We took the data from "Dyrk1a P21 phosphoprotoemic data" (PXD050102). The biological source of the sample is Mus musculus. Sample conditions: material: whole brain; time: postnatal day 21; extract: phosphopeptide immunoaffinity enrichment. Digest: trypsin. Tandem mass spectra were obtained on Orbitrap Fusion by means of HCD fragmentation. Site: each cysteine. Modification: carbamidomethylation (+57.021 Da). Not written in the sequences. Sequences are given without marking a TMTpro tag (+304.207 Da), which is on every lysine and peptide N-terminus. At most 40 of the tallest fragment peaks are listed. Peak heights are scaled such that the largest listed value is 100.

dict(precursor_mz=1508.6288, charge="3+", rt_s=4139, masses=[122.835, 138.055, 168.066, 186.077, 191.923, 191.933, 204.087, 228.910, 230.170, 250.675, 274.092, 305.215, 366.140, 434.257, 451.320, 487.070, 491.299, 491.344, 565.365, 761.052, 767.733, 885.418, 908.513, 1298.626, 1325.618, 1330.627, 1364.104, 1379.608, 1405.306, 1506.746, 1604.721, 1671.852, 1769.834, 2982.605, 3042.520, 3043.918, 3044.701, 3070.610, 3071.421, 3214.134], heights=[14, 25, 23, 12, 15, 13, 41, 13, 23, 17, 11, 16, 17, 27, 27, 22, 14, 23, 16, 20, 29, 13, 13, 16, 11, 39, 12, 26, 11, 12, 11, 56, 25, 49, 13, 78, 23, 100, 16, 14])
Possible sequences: none found